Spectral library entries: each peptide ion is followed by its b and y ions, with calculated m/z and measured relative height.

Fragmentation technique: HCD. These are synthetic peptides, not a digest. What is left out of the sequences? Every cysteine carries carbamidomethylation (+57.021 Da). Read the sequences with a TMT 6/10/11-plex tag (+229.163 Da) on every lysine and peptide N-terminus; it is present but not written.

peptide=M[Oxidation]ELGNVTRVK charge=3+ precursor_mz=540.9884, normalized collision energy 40
{316.226, 15} [y3^2+]
{366.750, 8} [y4^2+]
{376.276, 100} [y1]
{377.206, 6} [b1]
{416.284, 7} [y5^2+]
{473.306, 6} [y6^2+]
{475.344, 94} [y2]
{501.816, 25} [y7^2+]
{506.248, 18} [b2]
{558.359, 65} [y8^2+]
{573.811, 2} [b8^2+]
{619.332, 8} [b3]
{622.880, 76} [y9^2+]
{676.354, 8} [b4]
{790.397, 21} [b5]
{831.561, 2} [y5]
{889.465, 2} [b6]
{945.604, 2} [y6]
{1002.626, 17} [y7]
{1115.710, 6} [y8]

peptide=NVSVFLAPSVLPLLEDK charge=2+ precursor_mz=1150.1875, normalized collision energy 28
{344.213, 6} [b1]
{376.276, 29} [y1]
{443.282, 12} [b2]
{491.303, 6} [y2]
{530.314, 12} [b3]
{629.382, 29} [b4]
{776.450, 29} [b5]
{889.534, 53} [b6]
{943.566, 29} [y6]
{960.572, 100} [b7]
{1056.650, 12} [y7]
{1243.725, 6} [b10]
{1339.803, 82} [y10]
{1356.809, 12} [b11]
{1410.841, 29} [y11]
{1523.925, 12} [y12]
{1670.993, 12} [y13]

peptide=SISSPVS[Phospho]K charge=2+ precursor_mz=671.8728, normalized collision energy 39
{317.202, 100} [b1]
{376.276, 44} [y1]
{430.286, 49} [b2]
{517.318, 49} [b3]
{543.274, 1} [y2]
{604.350, 61} [b4]
{701.403, 2} [b5]
{800.472, 9} [b6]

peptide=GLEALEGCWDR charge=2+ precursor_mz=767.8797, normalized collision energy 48
{175.119, 100} [y1]
{287.192, 62} [b1]
{290.146, 8} [y2]
{400.276, 34} [b2]
{476.225, 6} [y3]
{529.318, 90} [b3]
{600.355, 70} [b4]
{636.256, 2} [y4]
{693.277, 17} [y5]
{713.440, 22} [b5]
{822.320, 2} [y6]
{842.482, 9} [b6]
{899.504, 5} [b7]
{935.404, 2} [y7]
{1006.441, 4} [y8]
{1135.484, 1} [y9]
{1248.568, 1} [y10]

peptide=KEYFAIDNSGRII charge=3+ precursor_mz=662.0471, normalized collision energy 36
{132.102, 6} [y1]
{245.186, 6} [y2]
{294.218, 8} [b1^2+]
{358.739, 54} [b2^2+]
{440.271, 45} [b3^2+]
{458.309, 5} [y4]
{513.805, 57} [b4^2+]
{545.341, 12} [y5]
{549.323, 80} [b5^2+]
{605.865, 36} [b6^2+]
{659.383, 70} [y6]
{663.379, 100} [b7^2+]
{720.400, 18} [b8^2+]
{763.916, 7} [b9^2+]
{774.410, 36} [y7]
{792.427, 15} [b10^2+]
{887.495, 19} [y8]
{958.532, 22} [y9]
{1105.600, 14} [y10]
{1268.663, 5} [y11]

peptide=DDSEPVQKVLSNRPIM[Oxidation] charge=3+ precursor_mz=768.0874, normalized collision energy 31
{460.224, 100} [b2]
{676.299, 100} [b4]
{679.372, 50} [b8^2+]
{728.906, 50} [b9^2+]
{785.448, 50} [b10^2+]

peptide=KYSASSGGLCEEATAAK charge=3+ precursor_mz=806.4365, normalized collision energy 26
{294.218, 1} [b1^2+]
{375.749, 2} [b2^2+]
{376.276, 26} [y1]
{419.265, 3} [b3^2+]
{447.313, 49} [y2]
{454.784, 4} [b4^2+]
{498.300, 7} [b5^2+]
{518.350, 44} [y3]
{541.816, 7} [b6^2+]
{554.779, 5} [y8^2+]
{570.327, 7} [b7^2+]
{587.428, 2} [b1]
{598.837, 20} [b8^2+]
{611.321, 2} [y9^2+]
{619.398, 62} [y4]
{655.379, 42} [b9^2+]
{668.342, 1} [y11^2+]
{690.435, 46} [y5]
{711.858, 2} [y12^2+]
{735.395, 43} [b10^2+]
{790.893, 2} [y14^2+]
{799.916, 59} [b11^2+]
{819.477, 29} [y6]
{837.523, 1} [b3]
{864.437, 100} [b12^2+]
{899.956, 85} [b13^2+]
{908.561, 3} [b4]
{948.520, 20} [y7]
{950.480, 47} [b14^2+]
{985.998, 28} [b15^2+]
{995.593, 4} [b5]
{1021.517, 18} [b16^2+]
{1082.625, 3} [b6]
{1108.551, 18} [y8]
{1139.646, 4} [b7]
{1196.668, 4} [b8]
{1221.635, 2} [y9]
{1278.656, 2} [y10]
{1309.752, 10} [b9]
{1335.678, 2} [y11]
{1422.710, 2} [y12]
{1469.782, 1} [b10]
{1598.825, 1} [b11]

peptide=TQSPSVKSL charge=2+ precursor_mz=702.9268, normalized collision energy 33
{331.218, 70} [b1]
{430.276, 4} [y6^2+]
{459.276, 67} [b2]
{546.308, 85} [b3]
{576.392, 44} [y3]
{593.863, 100} [b7^2+]
{637.379, 67} [b8^2+]
{675.460, 11} [y4]
{730.393, 11} [b5]
{762.492, 7} [y5]
{829.462, 19} [b6]
{859.545, 78} [y6]
{946.577, 37} [y7]
{1074.636, 30} [y8]

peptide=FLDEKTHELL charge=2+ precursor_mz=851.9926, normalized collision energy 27
{377.239, 13} [b1]
{490.323, 8} [b2]
{511.287, 7} [y4]
{546.329, 4} [b5^2+]
{596.853, 3} [b6^2+]
{605.350, 41} [b3]
{612.335, 3} [y5]
{665.382, 35} [b7^2+]
{729.903, 98} [b8^2+]
{734.392, 9} [b4]
{786.445, 100} [b9^2+]
{969.593, 6} [y6]
{1091.650, 3} [b5]
{1098.636, 24} [y7]
{1192.698, 2} [b6]
{1213.663, 5} [y8]
{1326.747, 4} [y9]

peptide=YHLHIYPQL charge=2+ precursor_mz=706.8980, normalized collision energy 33
{260.160, 12} [y2]
{357.213, 100} [y3]
{390.721, 78} [b4^2+]
{393.234, 6} [b1]
{447.263, 41} [b5^2+]
{520.277, 22} [y4]
{528.795, 26} [b6^2+]
{530.292, 21} [b2]
{577.321, 3} [b7^2+]
{641.351, 11} [b8^2+]
{643.377, 38} [b3]
{770.420, 2} [y6]
{780.435, 51} [b4]
{893.519, 41} [b5]
{1056.583, 39} [b6]